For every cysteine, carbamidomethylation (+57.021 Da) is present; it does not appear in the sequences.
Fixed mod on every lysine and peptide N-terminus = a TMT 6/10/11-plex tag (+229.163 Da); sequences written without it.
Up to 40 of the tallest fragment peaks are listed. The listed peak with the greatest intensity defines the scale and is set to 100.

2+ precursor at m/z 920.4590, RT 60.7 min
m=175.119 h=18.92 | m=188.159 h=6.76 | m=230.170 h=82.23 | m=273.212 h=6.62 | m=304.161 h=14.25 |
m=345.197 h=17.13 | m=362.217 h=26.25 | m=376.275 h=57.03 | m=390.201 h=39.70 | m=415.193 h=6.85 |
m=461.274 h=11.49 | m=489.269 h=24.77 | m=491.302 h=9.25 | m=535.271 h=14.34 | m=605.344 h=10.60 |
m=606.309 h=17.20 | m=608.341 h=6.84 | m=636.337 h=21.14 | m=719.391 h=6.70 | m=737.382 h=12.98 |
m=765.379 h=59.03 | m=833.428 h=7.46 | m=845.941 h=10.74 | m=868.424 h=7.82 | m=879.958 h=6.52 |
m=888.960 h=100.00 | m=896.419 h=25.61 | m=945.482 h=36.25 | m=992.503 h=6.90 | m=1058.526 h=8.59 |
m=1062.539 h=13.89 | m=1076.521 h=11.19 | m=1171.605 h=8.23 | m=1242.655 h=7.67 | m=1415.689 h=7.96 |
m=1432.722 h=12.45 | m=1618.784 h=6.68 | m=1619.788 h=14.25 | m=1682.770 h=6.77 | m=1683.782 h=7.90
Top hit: DW(+3.99)ALNSAAVVM(+15.99)EER, 90%
Chemical formula: C75[13C]4H127N20[15N]O27S
Calculated mass: 1838.9036 Da
Error: -0.1 ppm
Intensity explained: 26%
Backbone bonds with an ion: 8 of 13
Source protein: Centrosomal protein of 170 kDa (Cep170, Q6A065)
Taxon: Mus musculus
Precursor neutral mass: 1838.903 Da
Order not shown by the fragments: S6-A8, V9-E12
Assignments: y1 (175.119) | cleaved tag (230.170) | y2 (304.161) | b1 (345.197) | y3-18 (415.193) | b2 (535.271) | b3 (606.309) | b4 (719.391) | b5 (833.428) | b8 (1062.539)

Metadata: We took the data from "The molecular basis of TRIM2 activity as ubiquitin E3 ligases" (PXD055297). Species listed for the study: Homo sapiens and Mus musculus. Recorded for this sample: method: TMT isobaric labelling, high pH reversed-phase fractionation, nanoLC-MS/MS DDA; fraction: fraction 11. Enzyme: trypsin. Precursor fragmentation: HCD.